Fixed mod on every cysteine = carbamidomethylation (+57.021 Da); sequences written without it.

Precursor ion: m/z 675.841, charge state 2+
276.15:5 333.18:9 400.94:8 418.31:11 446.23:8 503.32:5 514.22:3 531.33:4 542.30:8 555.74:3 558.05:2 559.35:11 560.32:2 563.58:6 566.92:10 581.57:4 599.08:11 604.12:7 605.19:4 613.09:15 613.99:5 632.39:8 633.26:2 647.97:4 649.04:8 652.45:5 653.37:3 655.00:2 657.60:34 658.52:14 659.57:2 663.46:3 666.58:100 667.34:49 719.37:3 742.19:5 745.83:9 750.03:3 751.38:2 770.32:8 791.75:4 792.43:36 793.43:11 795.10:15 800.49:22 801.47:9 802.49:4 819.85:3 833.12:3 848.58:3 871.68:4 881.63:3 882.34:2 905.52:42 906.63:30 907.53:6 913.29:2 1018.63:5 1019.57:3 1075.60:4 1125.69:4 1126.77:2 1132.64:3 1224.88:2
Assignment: FANILCENITR (confidence 0.99)
PTMs: only the fixed ones
Formula: C58H95N17O18S
Calculated mass: 1349.6762 Da
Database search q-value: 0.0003
From protein: Uncharacterized protein (CHLRE_01g019100v5, A0A2K3E609)
Protein positions: 295-305
Observed mass: 1349.667 Da
Residues the ladder does not order: F1-A2, N8-I9, T10-R11
Assigned peaks: y2 = 276.15 | b3 = 333.18 | a4 = 418.31 | b4 = 446.23 | y4 = 503.32 | a5 = 531.33 | b5-NH3 = 542.30 | b5 = 559.35 | b5 iso1 = 560.32 | y9^2 = 566.92 | y5 = 632.39 | y5 iso1 = 633.26 | precursor-H2O^2 = 666.58 | b6 = 719.37 | y6 = 792.43 | y6 iso1 = 793.43 | y7 = 905.52 | y7 iso1 = 906.63 | y8 = 1018.63 | y8 iso1 = 1019.57 | b9 = 1075.60 | y9 = 1132.64

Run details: The sample was obtained from Chlamydomonas reinhardtii. Experimental condition: run type: fraction series; strain: UTEX 2337 (cell wall-less); material: whole cells; extract: nuclear extract (CelLytic PN kit); method: size exclusion fractionation (BioSep-SEC-s4000), Orbitrap Fusion; fraction: 34. The digesting enzyme was trypsin. Low-resolution MS/MS; allow 0.5 m/z on fragment masses.